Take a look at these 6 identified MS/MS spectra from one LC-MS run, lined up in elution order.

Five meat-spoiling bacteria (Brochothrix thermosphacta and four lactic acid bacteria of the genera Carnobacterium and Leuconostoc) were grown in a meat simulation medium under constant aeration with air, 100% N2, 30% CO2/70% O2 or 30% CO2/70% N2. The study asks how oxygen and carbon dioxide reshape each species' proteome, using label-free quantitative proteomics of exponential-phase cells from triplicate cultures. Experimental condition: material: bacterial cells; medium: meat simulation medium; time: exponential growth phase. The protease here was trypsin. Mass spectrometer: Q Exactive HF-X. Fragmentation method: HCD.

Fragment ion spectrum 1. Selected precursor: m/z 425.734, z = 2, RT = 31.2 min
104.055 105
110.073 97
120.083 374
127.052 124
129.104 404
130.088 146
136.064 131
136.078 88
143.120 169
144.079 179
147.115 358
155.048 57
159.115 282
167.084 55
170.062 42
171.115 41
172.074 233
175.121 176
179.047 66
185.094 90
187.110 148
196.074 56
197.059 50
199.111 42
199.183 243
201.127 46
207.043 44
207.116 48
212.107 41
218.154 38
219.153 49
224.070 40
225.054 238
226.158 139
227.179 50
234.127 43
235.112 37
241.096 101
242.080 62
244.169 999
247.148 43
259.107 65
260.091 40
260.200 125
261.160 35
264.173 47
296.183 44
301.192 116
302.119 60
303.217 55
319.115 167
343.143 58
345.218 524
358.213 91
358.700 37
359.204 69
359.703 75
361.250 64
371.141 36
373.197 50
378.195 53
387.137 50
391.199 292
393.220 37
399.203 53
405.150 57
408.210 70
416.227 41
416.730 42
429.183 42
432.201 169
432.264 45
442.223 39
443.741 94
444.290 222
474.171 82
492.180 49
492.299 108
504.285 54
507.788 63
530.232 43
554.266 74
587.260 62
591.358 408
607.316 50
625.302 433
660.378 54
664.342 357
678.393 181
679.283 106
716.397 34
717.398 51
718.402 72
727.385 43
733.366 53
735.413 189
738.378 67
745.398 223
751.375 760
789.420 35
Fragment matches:
| m/z | ion |
|---|---|
| 147.115 | y1 +K |
| 244.169 | y2 +P |
| 345.218 | y3 +T |
| 444.290 | y4 +V |
| 591.358 | y5 +F |
| 296.183 | y5(2+) |
| 678.393 | y6 +S |
| 735.413 | y7 +G |
| 172.074 | b2 +NG |
| 259.107 | b3 +S |
| 129.104 | y1-H2O |
| 130.088 | y1-NH3 |
| 226.158 | y2-H2O |
| 660.378 | y6-H2O |
| 717.398 | y7-H2O |
| 359.204 | y7-H2O(2+) |
| 155.048 | b2-NH3 |
| 241.096 | b3-H2O |
| 242.080 | b3-NH3 |
| 144.079 | a2 |
| 416.227 | p-H2O(2+) |
| 120.083 | F immonium |
| 359.703 | y7-H2O(2+) isotope |
| 416.730 | p-H2O(2+) isotope |
| 718.402 | y7-H2O isotope |
Hits:
1. NGSFVTPK via the M+1 peak | very high
Matched intensity: 41%
Bonds covered: 7 of 7
Measured neutral mass: 849.453 Da (M+1 peak)

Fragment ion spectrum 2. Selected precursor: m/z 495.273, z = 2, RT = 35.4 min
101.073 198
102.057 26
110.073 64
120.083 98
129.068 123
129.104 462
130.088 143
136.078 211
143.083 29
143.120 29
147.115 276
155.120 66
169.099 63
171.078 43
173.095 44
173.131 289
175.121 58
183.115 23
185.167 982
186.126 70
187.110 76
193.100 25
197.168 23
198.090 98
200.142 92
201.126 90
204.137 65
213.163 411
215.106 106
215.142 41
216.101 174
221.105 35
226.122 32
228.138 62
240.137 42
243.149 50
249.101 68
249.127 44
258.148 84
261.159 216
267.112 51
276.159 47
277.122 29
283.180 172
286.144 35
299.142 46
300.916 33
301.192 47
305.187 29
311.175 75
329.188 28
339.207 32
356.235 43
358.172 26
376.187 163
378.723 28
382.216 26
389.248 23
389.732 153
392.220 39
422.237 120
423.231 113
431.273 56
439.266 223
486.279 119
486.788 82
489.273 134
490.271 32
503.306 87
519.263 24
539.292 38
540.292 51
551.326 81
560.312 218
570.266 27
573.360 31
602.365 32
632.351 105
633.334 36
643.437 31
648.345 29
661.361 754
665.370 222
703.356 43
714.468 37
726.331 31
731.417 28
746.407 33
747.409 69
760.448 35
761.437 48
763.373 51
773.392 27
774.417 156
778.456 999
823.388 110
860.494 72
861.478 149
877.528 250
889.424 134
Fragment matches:
| m/z | ion |
|---|---|
| 147.115 | y1 +K |
| 204.137 | y2 +G |
| 261.159 | y3 +G |
| 376.187 | y4 +D |
| 489.273 | y5 +I |
| 560.312 | y6 +A |
| 661.361 | y7 +T |
| 861.478 | y9 +SI |
| 129.068 | b2 +GA |
| 216.101 | b3 +S |
| 329.188 | b4 +I |
| 129.104 | y1-H2O |
| 130.088 | y1-NH3 |
| 186.126 | y2-H2O |
| 187.110 | y2-NH3 |
| 243.149 | y3-H2O |
| 378.723 | y8-H2O(2+) |
| 422.237 | y9-H2O(2+) |
| 198.090 | b3-H2O |
| 311.175 | b4-H2O |
| 101.073 | a2 |
| 301.192 | a4 |
| 286.144 | int(IDG) |
Hits:
1. GASITAIDGGK | very high
Matched intensity: 33%
Bonds covered: 9 of 10
Measured neutral mass: 988.531 Da

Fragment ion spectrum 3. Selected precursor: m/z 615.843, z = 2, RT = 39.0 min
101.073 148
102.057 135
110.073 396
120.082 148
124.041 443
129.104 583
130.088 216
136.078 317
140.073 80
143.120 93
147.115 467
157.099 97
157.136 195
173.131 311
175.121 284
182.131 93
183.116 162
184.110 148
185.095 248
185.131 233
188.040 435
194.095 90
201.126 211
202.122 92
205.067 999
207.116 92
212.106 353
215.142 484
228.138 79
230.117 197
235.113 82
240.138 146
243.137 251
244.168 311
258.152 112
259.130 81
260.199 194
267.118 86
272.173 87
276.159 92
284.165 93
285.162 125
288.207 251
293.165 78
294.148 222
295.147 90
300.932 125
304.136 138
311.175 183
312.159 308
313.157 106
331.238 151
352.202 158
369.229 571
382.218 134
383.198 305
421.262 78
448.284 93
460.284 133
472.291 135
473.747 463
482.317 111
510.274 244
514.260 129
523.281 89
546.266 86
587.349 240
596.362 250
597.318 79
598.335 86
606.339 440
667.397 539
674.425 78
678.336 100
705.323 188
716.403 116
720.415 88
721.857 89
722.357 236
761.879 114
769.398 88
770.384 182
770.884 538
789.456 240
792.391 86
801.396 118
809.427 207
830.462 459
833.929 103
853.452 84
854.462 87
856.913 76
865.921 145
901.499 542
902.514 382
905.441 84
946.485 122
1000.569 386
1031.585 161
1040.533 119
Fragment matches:
| m/z | ion |
|---|---|
| 175.121 | y1 +R |
| 272.173 | y2 +P |
| 369.229 | y3 +P |
| 482.317 | y4 +L |
| 596.362 | y5 +N |
| 667.397 | y6 +A |
| 830.462 | y7 +Y |
| 901.499 | y8 +A |
| 1000.569 | y9 +V |
| 230.117 | b2 +QT |
| 352.202 | y3-NH3 |
| 212.106 | b2-H2O |
| 311.175 | b3-H2O |
| 312.159 | b3-NH3 |
| 382.218 | b4-H2O |
| 383.198 | b4-NH3 |
| 546.266 | b5-NH3 |
| 101.073 | a1 |
| 202.122 | a2 |
| 606.339 | p-H2O(2+) |
| 136.078 | Y immonium |
Hits:
1. QTVAYANLPPR via the M+1 peak | very high
Matched intensity: 29%
Bonds covered: 9 of 10
Measured neutral mass: 1229.671 Da (M+1 peak)

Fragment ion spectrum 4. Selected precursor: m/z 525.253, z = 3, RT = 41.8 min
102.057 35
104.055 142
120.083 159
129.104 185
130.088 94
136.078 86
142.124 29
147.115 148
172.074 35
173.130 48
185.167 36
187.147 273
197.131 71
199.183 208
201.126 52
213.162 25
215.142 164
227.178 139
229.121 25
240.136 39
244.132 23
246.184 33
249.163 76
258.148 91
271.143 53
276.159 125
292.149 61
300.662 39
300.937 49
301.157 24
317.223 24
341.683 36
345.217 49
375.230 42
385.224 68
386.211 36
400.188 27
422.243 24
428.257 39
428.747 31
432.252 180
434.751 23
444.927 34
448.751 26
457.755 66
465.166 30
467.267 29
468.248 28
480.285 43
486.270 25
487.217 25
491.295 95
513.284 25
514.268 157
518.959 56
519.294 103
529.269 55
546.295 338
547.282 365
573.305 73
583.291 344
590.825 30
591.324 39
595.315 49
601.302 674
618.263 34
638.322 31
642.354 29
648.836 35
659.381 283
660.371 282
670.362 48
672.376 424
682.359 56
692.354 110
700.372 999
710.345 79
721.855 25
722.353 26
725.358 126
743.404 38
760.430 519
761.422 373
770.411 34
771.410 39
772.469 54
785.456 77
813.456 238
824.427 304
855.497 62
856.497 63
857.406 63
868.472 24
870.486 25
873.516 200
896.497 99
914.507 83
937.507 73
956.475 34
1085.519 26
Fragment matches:
| m/z | ion |
|---|---|
| 147.115 | y1 +K |
| 246.184 | y2 +V |
| 317.223 | y3 +A |
| 480.285 | y4 +Y |
| 595.315 | y5 +D |
| 710.345 | y6 +D |
| 857.406 | y7 +F |
| 956.475 | y8 +V |
| 1085.519 | y9 +E |
| 721.855 | y12(2+) +NDK |
| 618.263 | b5 |
| 129.104 | y1-H2O |
| 130.088 | y1-NH3 |
| 102.057 | E immonium |
| 104.055 | M immonium |
| 120.083 | F immonium |
| 136.078 | Y immonium |
| 722.353 | y12(2+) isotope |
Hits:
1. MNDKEVFDDYAVK | high
Matched intensity: 12%
Bonds covered: 10 of 12
Measured neutral mass: 1572.737 Da

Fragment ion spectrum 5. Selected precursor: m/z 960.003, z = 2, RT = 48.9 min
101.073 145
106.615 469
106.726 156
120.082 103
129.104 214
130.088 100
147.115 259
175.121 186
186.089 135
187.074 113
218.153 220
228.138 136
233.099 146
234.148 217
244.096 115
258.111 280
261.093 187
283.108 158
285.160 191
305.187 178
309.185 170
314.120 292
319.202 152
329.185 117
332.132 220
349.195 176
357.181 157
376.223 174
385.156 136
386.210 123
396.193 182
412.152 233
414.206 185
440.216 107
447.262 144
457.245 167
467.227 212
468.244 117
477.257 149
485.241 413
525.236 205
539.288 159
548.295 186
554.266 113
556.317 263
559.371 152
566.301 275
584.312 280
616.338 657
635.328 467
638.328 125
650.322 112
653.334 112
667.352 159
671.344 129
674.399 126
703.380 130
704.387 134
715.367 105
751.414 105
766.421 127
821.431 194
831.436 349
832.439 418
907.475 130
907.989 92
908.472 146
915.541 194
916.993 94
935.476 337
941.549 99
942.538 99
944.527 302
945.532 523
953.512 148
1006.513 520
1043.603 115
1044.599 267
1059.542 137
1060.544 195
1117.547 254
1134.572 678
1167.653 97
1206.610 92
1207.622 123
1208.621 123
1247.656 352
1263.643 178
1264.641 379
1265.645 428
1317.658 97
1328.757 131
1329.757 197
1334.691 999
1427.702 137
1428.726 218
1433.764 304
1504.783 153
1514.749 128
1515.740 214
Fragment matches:
| m/z | ion |
|---|---|
| 147.115 | y1 +K |
| 218.153 | y2 +A |
| 349.195 | y3 +M |
| 477.257 | y4 +Q |
| 548.295 | y5 +A |
| 635.328 | y6 +S |
| 821.431 | y8 +SV |
| 935.476 | y9 +N |
| 1006.513 | y10 +A |
| 1134.572 | y11 +Q |
| 1247.656 | y12 +I |
| 1334.691 | y13 +S |
| 1433.764 | y14 +V |
| 228.138 | b3 +GGL |
| 285.160 | b4 +G |
| 414.206 | b5 +E |
| 485.241 | b6 +A |
| 584.312 | b7 +V |
| 671.344 | b8 +S |
| 129.104 | y1-H2O |
| 130.088 | y1-NH3 |
| 1117.547 | y11-NH3 |
| 1317.658 | y13-NH3 |
| 396.193 | b5-H2O |
| 467.227 | b6-H2O |
| 566.301 | b7-H2O |
| 653.334 | b8-H2O |
| 766.421 | b9-H2O |
| 386.210 | a5 |
| 457.245 | a6 |
| 556.317 | a7 |
| 258.111 | int(GEA) |
| 329.185 | int(SIQ) |
| 357.181 | int(GLGE) |
| 101.073 | Q immonium |
Hits:
1. GGLGEAVSIQANSVSAQMAK via the M+1 peak | very high
Matched intensity: 43%
Bonds covered: 16 of 19
Measured neutral mass: 1917.991 Da (M+1 peak)

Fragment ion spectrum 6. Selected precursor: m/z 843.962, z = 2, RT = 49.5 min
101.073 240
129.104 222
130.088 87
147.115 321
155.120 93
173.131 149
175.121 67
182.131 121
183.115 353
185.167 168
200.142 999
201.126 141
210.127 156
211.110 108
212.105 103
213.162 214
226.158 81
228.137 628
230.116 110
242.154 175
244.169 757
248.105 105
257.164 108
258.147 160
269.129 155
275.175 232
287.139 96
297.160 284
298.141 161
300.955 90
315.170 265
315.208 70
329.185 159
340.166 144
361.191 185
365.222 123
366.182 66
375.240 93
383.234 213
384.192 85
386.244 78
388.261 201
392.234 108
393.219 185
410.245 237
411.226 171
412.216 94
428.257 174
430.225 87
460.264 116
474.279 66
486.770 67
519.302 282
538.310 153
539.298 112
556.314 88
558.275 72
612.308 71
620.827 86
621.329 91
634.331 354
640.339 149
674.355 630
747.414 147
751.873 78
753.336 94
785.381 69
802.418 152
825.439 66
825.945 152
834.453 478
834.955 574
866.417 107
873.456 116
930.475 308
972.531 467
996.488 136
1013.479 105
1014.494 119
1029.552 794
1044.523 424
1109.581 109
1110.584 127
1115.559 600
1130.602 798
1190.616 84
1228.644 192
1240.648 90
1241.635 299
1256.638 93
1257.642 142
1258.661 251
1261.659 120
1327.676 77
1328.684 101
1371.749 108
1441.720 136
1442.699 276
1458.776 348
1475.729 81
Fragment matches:
| m/z | ion |
|---|---|
| 147.115 | y1 +K |
| 275.175 | y2 +Q |
| 388.261 | y3 +L |
| 519.302 | y4 +M |
| 634.331 | y5 +D |
| 747.414 | y6 +I |
| 972.531 | y8 +PQ |
| 486.770 | y8(2+) |
| 1029.552 | y9 +G |
| 1130.602 | y10 +T |
| 1258.661 | y11 +Q |
| 1371.749 | y12 +L |
| 1458.776 | y13 +S |
| 228.137 | b2 +QV |
| 315.170 | b3 +S |
| 428.257 | b4 +L |
| 556.314 | b5 +Q |
| 129.104 | y1-H2O |
| 130.088 | y1-NH3 |
| 257.164 | y2-H2O |
| 258.147 | y2-NH3 |
| 1240.648 | y11-H2O |
| 1241.635 | y11-NH3 |
| 620.827 | y11-H2O(2+) |
| 210.127 | b2-H2O |
| 211.110 | b2-NH3 |
| 297.160 | b3-H2O |
| 298.141 | b3-NH3 |
| 410.245 | b4-H2O |
| 411.226 | b4-NH3 |
| 538.310 | b5-H2O |
| 640.339 | b6-NH3 |
| 101.073 | a1 |
| 200.142 | a2 |
| 834.453 | p-H2O(2+) |
| 173.131 | int(SL-CO) |
| 183.115 | int(SL-H2O) |
| 201.126 | int(SL) |
| 212.105 | int(QT-H2O) |
| 230.116 | int(QT) |
| 242.154 | int(LQ) |
| 269.129 | int(QTG-H2O) |
| 287.139 | int(QTG) |
| 329.185 | int(SLQ) |
| 384.192 | int(QTGP) |
| 621.329 | y11-H2O(2+) isotope |
| 834.955 | p-H2O(2+) isotope |
Hits:
1. QVSLQTGPQIDMLQK via the M+1 peak | very high
Matched intensity: 59%
Bonds covered: 12 of 14
Measured neutral mass: 1685.909 Da (M+1 peak)